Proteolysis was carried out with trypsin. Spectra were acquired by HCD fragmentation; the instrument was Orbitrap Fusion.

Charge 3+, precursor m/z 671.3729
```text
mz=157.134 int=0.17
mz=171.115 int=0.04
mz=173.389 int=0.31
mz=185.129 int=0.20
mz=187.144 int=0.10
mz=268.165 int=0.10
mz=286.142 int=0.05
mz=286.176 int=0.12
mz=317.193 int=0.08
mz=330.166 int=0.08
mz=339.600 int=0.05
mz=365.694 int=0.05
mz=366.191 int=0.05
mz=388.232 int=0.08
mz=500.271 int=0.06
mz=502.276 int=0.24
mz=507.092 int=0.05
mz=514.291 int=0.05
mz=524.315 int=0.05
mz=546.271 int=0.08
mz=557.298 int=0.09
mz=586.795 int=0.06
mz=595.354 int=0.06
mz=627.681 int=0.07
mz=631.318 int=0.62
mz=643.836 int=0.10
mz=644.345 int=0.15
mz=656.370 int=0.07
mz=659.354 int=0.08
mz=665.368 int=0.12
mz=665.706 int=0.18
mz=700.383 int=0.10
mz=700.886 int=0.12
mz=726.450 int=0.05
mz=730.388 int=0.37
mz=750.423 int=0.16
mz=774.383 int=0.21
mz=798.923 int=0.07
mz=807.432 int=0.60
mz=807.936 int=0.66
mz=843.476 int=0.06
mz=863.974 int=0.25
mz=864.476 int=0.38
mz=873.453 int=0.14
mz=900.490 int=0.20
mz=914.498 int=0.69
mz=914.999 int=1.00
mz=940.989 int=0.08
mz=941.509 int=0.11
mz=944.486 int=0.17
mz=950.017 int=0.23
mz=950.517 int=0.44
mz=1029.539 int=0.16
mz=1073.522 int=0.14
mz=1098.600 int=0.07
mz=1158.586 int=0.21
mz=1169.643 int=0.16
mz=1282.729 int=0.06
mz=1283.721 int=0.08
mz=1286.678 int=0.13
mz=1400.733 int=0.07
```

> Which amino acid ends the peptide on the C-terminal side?
R, arginine.

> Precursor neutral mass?
2011.097 Da = 3 × (m/z − 1.00728).

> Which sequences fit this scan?
IATIDVIKEEGLVENAAAR
Match probability: 99%

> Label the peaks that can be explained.
317.193  y3 +AAR
388.232  y4 +A
502.276  y5 +N
631.318  y6 +E
730.388  y7 +V
365.694  y7²⁺
843.476  y8 +L
900.490  y9 +G
1029.539  y10 +E
1158.586  y11 +E
1286.678  y12 +K
643.836  y12²⁺
700.383  y13²⁺ +I
807.432  y15²⁺ +DV
863.974  y16²⁺ +I
914.498  y17²⁺ +T
950.017  y18²⁺ +A
185.129  b2 +IA
286.176  b3 +T
514.291  b5 +ID
726.450  b7 +VI
1169.643  b11
1282.729  b12 +L
798.923  y15-NH3²⁺
941.509  y18-NH3²⁺
268.165  b3-H2O
595.354  b6-H2O
157.134  a2
665.368  precursor-H2O³⁺
665.706  precursor-NH3³⁺
171.115  internal GL
330.166  internal TID
500.271  internal IKEE
700.886  y13²⁺+i
807.936  y15²⁺+i
864.476  y16²⁺+i
914.999  y17²⁺+i
950.517  y18²⁺+i

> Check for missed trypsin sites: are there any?
1 missed: after K8.

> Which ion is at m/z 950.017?
Assignment for m/z 950.017: y18²⁺, i.e. the last 18 residues (ATIDVIKEEGLVENAAAR), charge 2+.

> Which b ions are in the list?
b2, b3, b5, b7, b11 and b12.